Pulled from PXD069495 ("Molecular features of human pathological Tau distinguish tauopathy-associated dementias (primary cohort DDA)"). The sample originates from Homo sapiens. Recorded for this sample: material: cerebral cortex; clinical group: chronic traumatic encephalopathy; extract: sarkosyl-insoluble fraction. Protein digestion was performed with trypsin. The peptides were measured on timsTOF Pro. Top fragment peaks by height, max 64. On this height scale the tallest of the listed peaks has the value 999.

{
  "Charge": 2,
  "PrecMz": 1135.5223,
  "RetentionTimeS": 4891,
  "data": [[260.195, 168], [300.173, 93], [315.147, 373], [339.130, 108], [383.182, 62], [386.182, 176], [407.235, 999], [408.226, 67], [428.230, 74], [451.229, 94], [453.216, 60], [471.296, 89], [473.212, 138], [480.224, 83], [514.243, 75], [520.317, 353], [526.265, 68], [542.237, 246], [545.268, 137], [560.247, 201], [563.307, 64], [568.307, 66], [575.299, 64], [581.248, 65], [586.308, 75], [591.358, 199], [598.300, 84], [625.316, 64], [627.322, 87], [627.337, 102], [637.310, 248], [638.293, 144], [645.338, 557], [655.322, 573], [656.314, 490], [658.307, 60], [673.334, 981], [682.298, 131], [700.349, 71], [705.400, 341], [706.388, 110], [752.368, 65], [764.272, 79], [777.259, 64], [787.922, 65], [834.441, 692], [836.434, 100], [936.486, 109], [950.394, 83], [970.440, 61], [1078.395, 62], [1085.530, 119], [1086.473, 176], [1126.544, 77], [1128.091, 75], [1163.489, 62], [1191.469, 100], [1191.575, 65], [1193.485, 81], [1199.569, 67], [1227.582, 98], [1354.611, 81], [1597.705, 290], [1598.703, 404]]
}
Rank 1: WQASSLPADDLC[Trioxidation]TENAIM[Oxidation]LK
Probability: 85%
PTMs: trioxidation on C12 and oxidation on M18 | Chemical formula: C95H152N24O36S2 | Theoretical neutral mass: 2269.0242 Da | Error: +2.6 ppm | Backbone bonds with an ion: 13 of 19 | Protein match: Cytoplasmic dynein 1 heavy chain 1 (DYNC1H1, Q14204) | Protein's organism: Homo sapiens | Measured neutral mass: 2269.030 Da | Stretches of unproven order: W1-Q2, P7-D10, C12-T13, L19-K20
Peak assignments: y(2) (260.195), y(3) (407.235), y(4) (520.317), y(5) (591.358), y(6) (705.400), y(7) (834.441), y(9) (1086.473), y(10) (1199.569), y(14) (1597.705), b(2) (315.147), b(3) (386.182), b(4) (473.212), b(5) (560.247), b(6) (673.334), b(5)-H2O (542.237), b(6)-H2O (655.322), b(6)-NH3 (656.314), b(7)-H2O (752.368), a(6) (645.338), y(14) iso1 (1598.703)